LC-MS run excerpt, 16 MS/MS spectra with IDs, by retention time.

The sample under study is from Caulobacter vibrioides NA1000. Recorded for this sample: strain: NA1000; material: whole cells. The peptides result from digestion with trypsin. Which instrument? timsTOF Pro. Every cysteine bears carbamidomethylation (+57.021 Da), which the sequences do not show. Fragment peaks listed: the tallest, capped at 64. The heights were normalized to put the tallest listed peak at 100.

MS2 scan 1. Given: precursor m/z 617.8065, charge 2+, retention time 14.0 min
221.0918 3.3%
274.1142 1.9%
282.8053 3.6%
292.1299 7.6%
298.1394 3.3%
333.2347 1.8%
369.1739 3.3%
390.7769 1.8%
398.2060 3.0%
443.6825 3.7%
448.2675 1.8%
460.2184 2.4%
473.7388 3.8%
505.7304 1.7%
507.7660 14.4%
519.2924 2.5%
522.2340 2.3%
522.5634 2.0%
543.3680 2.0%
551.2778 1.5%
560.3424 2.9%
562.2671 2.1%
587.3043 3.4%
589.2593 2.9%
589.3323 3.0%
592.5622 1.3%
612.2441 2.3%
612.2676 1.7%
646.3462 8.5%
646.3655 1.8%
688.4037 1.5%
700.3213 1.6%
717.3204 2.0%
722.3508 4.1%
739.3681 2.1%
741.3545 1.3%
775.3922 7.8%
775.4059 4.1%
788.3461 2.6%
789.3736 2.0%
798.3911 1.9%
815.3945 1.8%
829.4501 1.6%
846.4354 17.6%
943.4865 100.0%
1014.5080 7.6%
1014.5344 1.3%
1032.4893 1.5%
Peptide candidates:
1) MLSGAEVTEAAR (confidence 90%)
Modified residues: none
Precursor error: -3.1 ppm
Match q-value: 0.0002
Species: Caulobacter vibrioides
Measured neutral mass: 1233.598 Da
Peak annotations:
460.2184	b5
589.2593	b6
646.3462	y6
775.3922	y7
789.3736	b8

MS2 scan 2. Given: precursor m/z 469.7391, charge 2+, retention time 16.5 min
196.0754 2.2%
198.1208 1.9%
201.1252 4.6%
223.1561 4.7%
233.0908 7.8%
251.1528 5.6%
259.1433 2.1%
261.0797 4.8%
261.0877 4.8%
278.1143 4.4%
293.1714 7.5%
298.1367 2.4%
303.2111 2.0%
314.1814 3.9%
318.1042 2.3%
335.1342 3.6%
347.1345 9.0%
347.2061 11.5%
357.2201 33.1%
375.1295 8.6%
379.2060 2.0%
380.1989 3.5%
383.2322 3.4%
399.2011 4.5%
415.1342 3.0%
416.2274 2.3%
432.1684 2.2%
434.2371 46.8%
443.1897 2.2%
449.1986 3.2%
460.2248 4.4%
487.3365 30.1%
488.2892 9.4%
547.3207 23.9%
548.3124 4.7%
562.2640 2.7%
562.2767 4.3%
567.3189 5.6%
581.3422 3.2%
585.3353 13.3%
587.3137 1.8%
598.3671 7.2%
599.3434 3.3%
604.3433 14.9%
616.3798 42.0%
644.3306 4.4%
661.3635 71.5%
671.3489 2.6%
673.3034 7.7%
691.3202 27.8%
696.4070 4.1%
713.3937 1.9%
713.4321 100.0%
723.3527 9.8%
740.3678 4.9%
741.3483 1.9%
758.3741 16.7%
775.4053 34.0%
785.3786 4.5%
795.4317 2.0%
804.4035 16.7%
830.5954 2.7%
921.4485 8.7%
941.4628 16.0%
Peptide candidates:
1) YNGGISATR (confidence 99%)
Modified residues: none
Precursor error: +2.0 ppm
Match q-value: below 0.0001
Species: Caulobacter vibrioides
Measured neutral mass: 937.464 Da
Peak annotations:
259.1433	y2-NH3
261.0877	b2-NH3
278.1143	b2
335.1342	b3
347.2061	y3
375.1295	b4-NH3
379.2060	y8-H2O^2
416.2274	y4-H2O
434.2371	y4
547.3207	y5
587.3137	y6-NH3
604.3433	y6
661.3635	y7
758.3741	y8-NH3
775.4053	y8

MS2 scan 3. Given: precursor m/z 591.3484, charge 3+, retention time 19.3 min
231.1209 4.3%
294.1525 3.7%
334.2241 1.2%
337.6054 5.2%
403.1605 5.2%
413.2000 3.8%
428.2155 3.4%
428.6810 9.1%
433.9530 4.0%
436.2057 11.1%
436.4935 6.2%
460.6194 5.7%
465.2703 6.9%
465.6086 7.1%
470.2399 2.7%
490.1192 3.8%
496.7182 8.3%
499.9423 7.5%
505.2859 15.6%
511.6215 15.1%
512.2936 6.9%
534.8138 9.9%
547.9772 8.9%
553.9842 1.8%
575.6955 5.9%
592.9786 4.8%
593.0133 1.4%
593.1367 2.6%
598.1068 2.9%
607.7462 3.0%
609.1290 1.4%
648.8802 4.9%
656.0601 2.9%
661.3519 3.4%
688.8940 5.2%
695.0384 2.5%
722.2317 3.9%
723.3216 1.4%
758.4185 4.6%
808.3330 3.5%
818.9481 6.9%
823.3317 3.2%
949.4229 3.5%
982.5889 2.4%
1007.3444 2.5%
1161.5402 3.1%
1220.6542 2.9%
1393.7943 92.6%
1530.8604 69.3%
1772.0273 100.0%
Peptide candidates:
1) IKHPLDKPRPTGVTGR (confidence 90%)
Modified residues: none
Precursor error: +0.9 ppm
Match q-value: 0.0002
Species: Caulobacter vibrioides
Measured neutral mass: 1771.023 Da
Peak annotations:
465.2703	y13^3
465.6086	y13^3 isotope
534.8138	y10^2
648.8802	y12^2
688.8940	y13-NH3^2
1393.7943	y13
1530.8604	y14
1772.0273	precursor

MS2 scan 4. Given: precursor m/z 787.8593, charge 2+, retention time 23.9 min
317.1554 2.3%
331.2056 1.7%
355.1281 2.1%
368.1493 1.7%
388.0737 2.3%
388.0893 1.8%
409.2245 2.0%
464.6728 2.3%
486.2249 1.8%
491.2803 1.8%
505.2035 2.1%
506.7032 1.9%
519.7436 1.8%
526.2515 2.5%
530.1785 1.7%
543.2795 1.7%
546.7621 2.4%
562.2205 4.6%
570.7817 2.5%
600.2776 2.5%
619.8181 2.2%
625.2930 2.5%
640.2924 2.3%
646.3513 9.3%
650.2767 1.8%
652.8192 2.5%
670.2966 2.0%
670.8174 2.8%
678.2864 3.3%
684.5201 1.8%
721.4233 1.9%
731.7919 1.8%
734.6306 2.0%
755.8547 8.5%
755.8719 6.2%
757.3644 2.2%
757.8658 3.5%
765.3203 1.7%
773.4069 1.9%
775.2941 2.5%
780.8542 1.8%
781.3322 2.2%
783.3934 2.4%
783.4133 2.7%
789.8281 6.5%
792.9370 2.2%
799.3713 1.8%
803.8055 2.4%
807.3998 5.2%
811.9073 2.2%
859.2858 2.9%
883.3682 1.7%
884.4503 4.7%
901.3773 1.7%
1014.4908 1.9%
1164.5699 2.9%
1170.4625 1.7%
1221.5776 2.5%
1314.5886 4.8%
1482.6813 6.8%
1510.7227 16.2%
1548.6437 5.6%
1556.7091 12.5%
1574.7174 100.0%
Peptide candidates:
1) M[+15.9949]IDDAETHGVDLSR (confidence 90%)
Modified residues: oxidation on M1
Precursor error: -0.1 ppm
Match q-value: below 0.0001
Species: Caulobacter vibrioides
Measured neutral mass: 1573.704 Da
Peak annotations:
562.2205	b5
600.2776	y11^2
646.3513	y6
755.8547	precursor-CH4SO^2
783.4133	y7
884.4503	y8
1314.5886	y12
1574.7174	precursor

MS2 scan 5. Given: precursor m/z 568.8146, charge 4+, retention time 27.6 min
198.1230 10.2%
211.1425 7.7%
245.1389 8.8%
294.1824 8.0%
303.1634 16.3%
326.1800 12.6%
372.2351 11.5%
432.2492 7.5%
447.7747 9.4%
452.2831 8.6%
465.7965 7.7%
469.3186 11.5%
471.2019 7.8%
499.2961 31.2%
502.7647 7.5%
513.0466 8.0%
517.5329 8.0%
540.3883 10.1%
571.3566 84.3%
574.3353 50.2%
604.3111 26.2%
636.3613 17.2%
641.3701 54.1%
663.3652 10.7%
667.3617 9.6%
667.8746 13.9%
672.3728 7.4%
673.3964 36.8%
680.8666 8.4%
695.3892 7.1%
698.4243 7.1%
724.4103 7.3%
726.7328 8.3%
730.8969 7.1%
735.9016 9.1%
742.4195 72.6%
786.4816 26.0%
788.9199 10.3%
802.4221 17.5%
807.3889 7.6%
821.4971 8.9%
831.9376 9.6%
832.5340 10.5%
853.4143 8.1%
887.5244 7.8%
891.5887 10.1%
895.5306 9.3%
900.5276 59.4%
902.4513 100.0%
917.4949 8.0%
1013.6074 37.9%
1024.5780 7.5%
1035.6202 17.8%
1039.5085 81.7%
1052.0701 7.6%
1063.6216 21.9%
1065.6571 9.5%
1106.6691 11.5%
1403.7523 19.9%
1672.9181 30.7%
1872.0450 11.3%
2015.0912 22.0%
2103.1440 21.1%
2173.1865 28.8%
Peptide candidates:
1) VASGSVVLRPVPAHCTAAGVPAR (confidence 90%)
Modified residues: only the fixed ones
Precursor error: +1.0 ppm
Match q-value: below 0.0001
Species: Caulobacter vibrioides
Measured neutral mass: 2271.229 Da
Peak annotations:
294.1824	internal-PVP
326.1800	y3-NH3
499.2961	y5
604.3111	y12^2
641.3701	y7
672.3728	y20^3
724.4103	y8-H2O
742.4195	y8
902.4513	y9
1039.5085	y10
1065.6571	b11
1672.9181	y16
2015.0912	y20
2173.1865	y22

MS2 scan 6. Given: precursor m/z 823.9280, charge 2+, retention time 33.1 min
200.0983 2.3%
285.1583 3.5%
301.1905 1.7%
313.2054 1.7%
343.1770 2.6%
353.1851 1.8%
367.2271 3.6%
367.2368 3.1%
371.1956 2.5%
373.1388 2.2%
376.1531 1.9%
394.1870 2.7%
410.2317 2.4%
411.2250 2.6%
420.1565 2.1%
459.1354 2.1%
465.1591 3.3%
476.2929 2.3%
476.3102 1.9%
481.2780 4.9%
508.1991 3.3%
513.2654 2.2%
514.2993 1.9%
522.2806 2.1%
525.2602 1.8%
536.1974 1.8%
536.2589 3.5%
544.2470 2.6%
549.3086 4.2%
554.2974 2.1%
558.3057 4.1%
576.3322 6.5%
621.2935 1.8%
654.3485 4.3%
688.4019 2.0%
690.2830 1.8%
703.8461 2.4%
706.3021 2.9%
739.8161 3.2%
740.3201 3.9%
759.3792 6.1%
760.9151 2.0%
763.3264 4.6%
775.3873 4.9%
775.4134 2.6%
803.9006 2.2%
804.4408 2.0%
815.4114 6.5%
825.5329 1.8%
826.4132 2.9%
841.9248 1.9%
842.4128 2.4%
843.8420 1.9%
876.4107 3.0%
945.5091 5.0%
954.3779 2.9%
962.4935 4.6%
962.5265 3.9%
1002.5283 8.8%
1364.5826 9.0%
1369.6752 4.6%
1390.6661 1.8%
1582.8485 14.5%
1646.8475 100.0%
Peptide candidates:
1) KFM[+15.9949]VYASEVTSQLK (confidence 90%)
Modified residues: oxidation on M3
Precursor error: +1.8 ppm
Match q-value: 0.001
Species: Caulobacter vibrioides
Measured neutral mass: 1645.841 Da
Peak annotations:
536.2589	b9^2
576.3322	y5
621.2935	b11-H2O^2
804.4408	y7
815.4114	precursor-NH3^2
1646.8475	precursor

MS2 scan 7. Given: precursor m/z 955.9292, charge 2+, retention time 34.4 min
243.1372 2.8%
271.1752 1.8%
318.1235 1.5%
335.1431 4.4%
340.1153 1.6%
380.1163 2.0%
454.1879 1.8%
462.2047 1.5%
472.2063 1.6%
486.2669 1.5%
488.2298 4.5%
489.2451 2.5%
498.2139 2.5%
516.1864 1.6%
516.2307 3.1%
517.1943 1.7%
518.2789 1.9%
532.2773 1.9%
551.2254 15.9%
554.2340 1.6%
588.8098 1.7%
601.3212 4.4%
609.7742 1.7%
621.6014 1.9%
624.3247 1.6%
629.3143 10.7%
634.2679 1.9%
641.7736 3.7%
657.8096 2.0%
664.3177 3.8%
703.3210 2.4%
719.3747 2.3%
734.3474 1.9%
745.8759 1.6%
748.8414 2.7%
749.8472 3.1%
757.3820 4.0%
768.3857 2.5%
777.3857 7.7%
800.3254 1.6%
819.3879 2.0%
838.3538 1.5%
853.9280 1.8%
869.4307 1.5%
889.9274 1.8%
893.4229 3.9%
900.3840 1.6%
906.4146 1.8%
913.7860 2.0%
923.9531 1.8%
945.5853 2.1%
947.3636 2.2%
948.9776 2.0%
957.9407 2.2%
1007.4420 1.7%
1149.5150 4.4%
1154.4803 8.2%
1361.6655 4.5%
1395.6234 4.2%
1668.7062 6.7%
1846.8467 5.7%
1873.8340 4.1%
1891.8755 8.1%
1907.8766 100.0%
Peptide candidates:
1) LEGDTLQM[+15.9949]DDLITDCR (confidence 99%)
Modified residues: oxidation on M8
Precursor error: +2.1 ppm
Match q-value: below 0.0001
Species: Caulobacter vibrioides
Measured neutral mass: 1909.844 Da
Peak annotations:
243.1372	b2
318.1235	y2-NH3
335.1431	y2
498.2139	b5-H2O
516.2307	b5
551.2254	y4
601.3212	a6
609.7742	y10-CH4SO^2
629.3143	b6
641.7736	y10^2
664.3177	y5
748.8414	y12^2
757.3820	b7
777.3857	y6
1007.4420	y8
1154.4803	y9
1395.6234	y11
1668.7062	y14

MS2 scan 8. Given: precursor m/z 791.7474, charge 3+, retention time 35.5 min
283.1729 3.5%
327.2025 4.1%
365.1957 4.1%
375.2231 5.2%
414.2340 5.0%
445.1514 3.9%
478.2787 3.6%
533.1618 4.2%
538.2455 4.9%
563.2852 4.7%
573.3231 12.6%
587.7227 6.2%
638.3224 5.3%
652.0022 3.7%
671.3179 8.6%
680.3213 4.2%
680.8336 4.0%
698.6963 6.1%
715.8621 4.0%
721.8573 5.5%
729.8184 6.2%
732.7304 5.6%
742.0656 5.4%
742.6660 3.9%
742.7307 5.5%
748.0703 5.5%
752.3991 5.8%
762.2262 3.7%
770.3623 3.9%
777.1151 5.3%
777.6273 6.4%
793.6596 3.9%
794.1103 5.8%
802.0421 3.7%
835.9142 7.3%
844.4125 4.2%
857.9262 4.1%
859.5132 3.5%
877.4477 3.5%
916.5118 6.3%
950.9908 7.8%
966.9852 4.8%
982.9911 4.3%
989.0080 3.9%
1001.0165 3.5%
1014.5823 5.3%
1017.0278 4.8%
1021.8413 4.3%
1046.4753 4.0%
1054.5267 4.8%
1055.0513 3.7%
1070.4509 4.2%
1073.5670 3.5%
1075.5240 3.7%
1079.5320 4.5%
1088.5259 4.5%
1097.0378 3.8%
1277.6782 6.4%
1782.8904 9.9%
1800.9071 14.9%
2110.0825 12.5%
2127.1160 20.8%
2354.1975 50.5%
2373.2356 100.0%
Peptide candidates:
1) QVLHCEALGVDHVGATLPTKID (confidence 90%)
Modified residues: only the fixed ones
Precursor error: +1.9 ppm
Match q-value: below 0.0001
Species: Caulobacter vibrioides
Measured neutral mass: 2372.220 Da
Peak annotations:
327.2025	internal-PTK
365.1957	internal-HVGA
375.2231	y3
478.2787	b4
573.3231	y5
671.3179	b12-H2O^2
680.3213	b12^2
835.9142	b16-NH3^2
844.4125	b16^2
1014.5823	y10
1017.0278	y19^2
1055.0513	b20-H2O^2
1073.5670	y20^2
1782.8904	b17-H2O
1800.9071	b17
2110.0825	b20-NH3
2127.1160	b20
2373.2356	precursor

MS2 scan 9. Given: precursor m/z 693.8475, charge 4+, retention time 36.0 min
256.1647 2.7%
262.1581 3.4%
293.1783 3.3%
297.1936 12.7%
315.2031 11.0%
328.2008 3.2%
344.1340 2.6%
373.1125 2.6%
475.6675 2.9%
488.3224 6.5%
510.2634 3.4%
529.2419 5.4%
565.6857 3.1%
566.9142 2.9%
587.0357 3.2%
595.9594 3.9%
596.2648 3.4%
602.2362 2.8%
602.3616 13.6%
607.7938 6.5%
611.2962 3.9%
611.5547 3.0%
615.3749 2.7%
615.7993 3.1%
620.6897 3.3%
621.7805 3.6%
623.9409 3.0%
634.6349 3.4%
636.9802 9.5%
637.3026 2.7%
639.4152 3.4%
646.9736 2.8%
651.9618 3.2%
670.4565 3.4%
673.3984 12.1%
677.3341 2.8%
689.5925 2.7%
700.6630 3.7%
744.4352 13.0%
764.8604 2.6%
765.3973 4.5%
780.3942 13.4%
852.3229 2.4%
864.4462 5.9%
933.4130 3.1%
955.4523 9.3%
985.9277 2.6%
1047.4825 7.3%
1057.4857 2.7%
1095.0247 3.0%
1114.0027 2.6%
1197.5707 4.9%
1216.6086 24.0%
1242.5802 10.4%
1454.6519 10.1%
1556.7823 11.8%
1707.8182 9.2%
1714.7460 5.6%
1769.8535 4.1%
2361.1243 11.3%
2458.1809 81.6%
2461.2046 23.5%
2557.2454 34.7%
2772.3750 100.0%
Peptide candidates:
1) SKVPHLSDDRHFHPDMEAANTLVR (confidence 90%)
Modified residues: none
Precursor error: +1.7 ppm
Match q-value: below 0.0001
Species: Caulobacter vibrioides
Measured neutral mass: 2771.361 Da
Peak annotations:
297.1936	b3-H2O
315.2031	b3
328.2008	y6-H2O^2
488.3224	y4
602.3616	y5
636.9802	y16^3
673.3984	y6
677.3341	y12^2
689.5925	precursor-NH3^4
700.6630	b18^3
744.4352	y7
864.4462	b8
1047.4825	y18-NH3^2
1216.6086	y11
1556.7823	b13
2361.1243	y20
2458.1809	y21
2557.2454	y22
2772.3750	precursor

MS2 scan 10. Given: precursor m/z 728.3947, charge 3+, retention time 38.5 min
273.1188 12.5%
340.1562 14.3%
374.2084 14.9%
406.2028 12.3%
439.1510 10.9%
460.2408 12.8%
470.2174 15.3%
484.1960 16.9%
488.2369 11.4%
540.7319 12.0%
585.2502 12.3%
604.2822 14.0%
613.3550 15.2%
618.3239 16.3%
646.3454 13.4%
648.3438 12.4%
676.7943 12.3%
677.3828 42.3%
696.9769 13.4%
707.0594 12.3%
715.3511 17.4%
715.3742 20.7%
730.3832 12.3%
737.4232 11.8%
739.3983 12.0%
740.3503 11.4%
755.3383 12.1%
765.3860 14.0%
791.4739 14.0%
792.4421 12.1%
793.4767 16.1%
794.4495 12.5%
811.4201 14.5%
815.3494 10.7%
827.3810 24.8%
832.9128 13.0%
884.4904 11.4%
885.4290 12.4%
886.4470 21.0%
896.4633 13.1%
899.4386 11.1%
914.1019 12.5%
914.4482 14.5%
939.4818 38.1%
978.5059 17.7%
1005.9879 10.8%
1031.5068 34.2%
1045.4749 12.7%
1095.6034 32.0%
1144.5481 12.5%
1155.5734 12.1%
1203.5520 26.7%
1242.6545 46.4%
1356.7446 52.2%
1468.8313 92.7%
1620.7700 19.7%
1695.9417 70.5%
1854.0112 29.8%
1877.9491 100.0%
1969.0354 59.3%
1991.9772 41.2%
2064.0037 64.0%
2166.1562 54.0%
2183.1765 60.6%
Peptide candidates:
1) LTDSANILIM[+15.9949]PAIHAASISTK (confidence 90%)
Modified residues: oxidation on M10
Precursor error: -2.1 ppm
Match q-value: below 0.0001
Species: Caulobacter vibrioides
Measured neutral mass: 2182.162 Da
Peak annotations:
273.1188	internal-SAN
374.2084	internal-LIM[+15.9949]
460.2408	a5
470.2174	b5-H2O
488.2369	b5
585.2502	b6-NH3
677.3828	y7
707.0594	precursor-CH4SO^3
715.3511	b7
811.4201	b8-NH3
1095.6034	y11
1242.6545	y12
1468.8313	y14
1695.9417	y16
1854.0112	y18
1969.0354	y19
2183.1765	precursor

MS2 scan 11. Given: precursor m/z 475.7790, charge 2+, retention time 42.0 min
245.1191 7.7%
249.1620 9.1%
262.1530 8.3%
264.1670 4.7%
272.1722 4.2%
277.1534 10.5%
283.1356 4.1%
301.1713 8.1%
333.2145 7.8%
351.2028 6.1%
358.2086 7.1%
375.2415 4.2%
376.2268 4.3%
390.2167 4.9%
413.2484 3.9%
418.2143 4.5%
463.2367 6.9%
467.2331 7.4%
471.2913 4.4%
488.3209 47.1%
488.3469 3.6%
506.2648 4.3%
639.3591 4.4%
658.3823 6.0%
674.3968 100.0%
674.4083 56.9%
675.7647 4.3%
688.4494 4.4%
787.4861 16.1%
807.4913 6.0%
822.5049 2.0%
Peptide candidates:
1) YLWLLSR (confidence 99%)
Modified residues: none
Precursor error: +5.2 ppm
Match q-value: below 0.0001
Species: Caulobacter vibrioides
Measured neutral mass: 949.543 Da
Peak annotations:
249.1620	a2
262.1530	y2
277.1534	b2
358.2086	y3-NH3
375.2415	y3
463.2367	b3
471.2913	y4-NH3
488.3209	y4
674.3968	y5
787.4861	y6

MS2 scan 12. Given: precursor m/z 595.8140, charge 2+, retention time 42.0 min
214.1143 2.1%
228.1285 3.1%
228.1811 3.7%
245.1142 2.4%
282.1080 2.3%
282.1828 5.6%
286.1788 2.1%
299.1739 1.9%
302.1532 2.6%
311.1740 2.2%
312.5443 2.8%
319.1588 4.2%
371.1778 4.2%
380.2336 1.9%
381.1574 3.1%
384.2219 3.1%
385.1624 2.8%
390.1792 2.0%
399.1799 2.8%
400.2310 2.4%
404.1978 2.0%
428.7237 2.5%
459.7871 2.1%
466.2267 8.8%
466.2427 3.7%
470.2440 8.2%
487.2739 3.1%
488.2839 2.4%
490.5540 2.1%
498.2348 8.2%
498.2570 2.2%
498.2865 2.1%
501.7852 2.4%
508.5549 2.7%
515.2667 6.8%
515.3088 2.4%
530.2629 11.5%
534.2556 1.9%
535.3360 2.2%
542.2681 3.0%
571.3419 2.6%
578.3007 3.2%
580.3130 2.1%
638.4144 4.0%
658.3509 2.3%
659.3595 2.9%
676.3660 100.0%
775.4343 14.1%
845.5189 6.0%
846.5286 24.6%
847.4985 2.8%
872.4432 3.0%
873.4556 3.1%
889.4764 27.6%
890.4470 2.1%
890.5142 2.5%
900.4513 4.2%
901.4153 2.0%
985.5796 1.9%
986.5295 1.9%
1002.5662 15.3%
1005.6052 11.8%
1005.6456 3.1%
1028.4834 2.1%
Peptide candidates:
1) GMLNVPIFGDK (confidence 99%)
Modified residues: none
Precursor error: -2.6 ppm
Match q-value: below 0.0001
Species: Caulobacter vibrioides
Measured neutral mass: 1189.613 Da
Peak annotations:
245.1142	y2-NH3
302.1532	b3
311.1740	internal-NVP
319.1588	y3
466.2267	y4
498.2348	b5-NH3
501.7852	y9^2
515.2667	b5
530.2629	internal-PIFGD
658.3509	y6-H2O
676.3660	y6
775.4343	y7
872.4432	y8-NH3
889.4764	y8
1002.5662	y9

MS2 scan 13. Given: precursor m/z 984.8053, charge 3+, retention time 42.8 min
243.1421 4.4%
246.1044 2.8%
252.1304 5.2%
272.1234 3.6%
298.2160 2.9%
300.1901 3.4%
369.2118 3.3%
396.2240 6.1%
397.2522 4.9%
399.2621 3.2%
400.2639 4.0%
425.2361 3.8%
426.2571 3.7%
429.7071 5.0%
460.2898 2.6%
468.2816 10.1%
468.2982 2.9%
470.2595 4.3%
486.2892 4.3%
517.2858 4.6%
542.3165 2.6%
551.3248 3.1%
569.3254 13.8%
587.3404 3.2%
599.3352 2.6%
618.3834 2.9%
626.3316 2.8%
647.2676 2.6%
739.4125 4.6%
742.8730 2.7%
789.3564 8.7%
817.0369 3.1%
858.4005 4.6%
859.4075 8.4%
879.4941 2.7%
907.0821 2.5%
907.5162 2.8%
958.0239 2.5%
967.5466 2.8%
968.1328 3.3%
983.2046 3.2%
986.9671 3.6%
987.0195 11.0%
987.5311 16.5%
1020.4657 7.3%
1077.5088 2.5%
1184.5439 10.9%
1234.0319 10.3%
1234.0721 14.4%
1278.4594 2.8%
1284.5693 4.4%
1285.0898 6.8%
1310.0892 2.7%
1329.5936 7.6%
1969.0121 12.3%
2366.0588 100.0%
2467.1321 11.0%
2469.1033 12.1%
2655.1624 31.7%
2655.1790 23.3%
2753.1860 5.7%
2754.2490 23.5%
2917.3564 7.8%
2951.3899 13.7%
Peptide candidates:
1) VVVSTTPDDAFEAVFTATAGDPEDGRER (confidence 90%)
Modified residues: none
Precursor error: +5.3 ppm
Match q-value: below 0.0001
Species: Caulobacter vibrioides
Measured neutral mass: 2951.394 Da
Peak annotations:
298.2160	b3
429.7071	y7^2
468.2816	b5-H2O
486.2892	b5
517.2858	y4
569.3254	b6-H2O
587.3404	b6
858.4005	y7
1077.5088	y20^2
1184.5439	y11-H2O
1234.0721	y23^2
1284.5693	y24^2
2366.0588	y22
2467.1321	y23
2655.1790	y25
2754.2490	y26
Another precursor seems to contribute: GAPAVVMLGGDEIAAGTVTIK (2+), giving b5 396.2240, y6 618.3834, b7 626.3316, b8 739.4125

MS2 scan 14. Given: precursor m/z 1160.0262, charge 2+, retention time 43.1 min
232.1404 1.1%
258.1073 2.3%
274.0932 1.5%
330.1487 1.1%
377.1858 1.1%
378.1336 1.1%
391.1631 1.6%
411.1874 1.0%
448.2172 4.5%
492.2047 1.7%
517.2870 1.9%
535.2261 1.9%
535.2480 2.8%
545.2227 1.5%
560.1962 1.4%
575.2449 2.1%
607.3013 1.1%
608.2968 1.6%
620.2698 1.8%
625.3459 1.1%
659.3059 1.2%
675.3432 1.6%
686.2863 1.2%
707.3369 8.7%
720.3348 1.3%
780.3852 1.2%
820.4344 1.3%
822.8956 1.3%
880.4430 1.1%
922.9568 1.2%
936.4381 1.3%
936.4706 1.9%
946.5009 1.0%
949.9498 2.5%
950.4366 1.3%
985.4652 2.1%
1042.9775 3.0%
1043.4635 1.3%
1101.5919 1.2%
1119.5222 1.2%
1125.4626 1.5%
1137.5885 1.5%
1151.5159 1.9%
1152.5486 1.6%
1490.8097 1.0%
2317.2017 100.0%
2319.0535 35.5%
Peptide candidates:
1) AYDAAGADELM[+15.9949]FLDITASSEGR (confidence 90%)
Modified residues: oxidation on M11
Precursor error: +0.3 ppm
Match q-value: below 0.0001
Species: Caulobacter vibrioides
Measured neutral mass: 2318.038 Da
Peak annotations:
232.1404	y2
448.2172	y4
492.2047	b5
535.2480	y5
620.2698	b7
707.3369	y7
949.9498	y18^2
985.4652	y19^2
1042.9775	y20^2
1151.5159	precursor-NH3^2
2319.0535	precursor

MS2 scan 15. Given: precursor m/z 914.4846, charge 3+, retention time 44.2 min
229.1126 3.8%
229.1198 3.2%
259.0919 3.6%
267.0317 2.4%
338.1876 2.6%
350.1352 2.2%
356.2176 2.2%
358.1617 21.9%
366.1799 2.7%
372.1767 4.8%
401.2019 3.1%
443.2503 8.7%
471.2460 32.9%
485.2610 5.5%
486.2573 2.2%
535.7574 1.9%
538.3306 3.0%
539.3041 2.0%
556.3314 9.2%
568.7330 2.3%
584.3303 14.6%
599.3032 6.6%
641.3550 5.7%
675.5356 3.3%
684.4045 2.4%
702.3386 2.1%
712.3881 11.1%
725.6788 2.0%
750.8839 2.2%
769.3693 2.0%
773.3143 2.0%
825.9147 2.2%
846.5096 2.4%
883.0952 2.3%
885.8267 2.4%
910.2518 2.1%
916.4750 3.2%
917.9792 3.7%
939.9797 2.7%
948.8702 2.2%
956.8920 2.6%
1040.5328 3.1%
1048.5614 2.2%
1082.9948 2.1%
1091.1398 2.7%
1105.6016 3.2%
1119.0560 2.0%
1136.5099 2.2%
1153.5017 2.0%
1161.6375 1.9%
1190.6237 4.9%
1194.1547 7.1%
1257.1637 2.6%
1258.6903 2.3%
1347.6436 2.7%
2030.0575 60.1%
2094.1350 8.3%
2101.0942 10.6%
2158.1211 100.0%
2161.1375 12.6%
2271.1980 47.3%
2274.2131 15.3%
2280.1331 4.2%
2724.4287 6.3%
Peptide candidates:
1) VEELIGAPVALLSTSPERDDTILM[+15.9949]R (confidence 90%)
Modified residues: oxidation on M24
Precursor error: +0.1 ppm
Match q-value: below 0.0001
Species: Caulobacter vibrioides
Measured neutral mass: 2740.432 Da
Peak annotations:
229.1198	b2
259.0919	internal-EE
356.2176	internal-ELI
358.1617	b3
372.1767	internal-EEL
443.2503	a4
471.2460	b4
485.2610	internal-EELI
556.3314	a5
584.3303	b5
641.3550	b6
712.3881	b7
1257.1637	y23^2
2030.0575	y18
2094.1350	y20-CH4SO
2101.0942	y19
2158.1211	y20
2271.1980	y21

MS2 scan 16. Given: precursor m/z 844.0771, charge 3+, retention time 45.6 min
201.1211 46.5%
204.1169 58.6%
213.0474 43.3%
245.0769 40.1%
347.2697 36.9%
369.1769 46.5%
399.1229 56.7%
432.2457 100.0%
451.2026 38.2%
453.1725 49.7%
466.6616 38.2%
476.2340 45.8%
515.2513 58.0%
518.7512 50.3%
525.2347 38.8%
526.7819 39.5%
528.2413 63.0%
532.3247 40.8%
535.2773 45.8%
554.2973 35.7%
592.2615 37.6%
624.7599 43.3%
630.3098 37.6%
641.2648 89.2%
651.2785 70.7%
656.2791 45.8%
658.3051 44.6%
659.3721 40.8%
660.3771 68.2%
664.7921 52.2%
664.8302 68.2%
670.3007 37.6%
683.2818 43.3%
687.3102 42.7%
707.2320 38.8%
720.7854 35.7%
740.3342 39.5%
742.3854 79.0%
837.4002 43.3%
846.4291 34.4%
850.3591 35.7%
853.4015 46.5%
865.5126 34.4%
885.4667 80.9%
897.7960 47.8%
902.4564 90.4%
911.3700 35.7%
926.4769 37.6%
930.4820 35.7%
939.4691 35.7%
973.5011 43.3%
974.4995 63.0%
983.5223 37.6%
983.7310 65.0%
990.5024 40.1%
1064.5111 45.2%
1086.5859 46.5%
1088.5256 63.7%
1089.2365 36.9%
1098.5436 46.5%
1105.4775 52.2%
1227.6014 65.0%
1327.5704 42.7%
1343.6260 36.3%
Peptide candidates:
1) EASVNWDPVDMTVLANEQVIDGK (confidence 90%)
Modified residues: none
Precursor error: +1.5 ppm
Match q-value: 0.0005
Species: Caulobacter vibrioides
Measured neutral mass: 2529.209 Da
Peak annotations:
369.1769	b4-H2O
432.2457	y4
535.2773	y10-NH3^2
659.3721	y6
687.3102	b6
902.4564	y8
973.5011	y9
1086.5859	y10
1327.5704	b12-H2O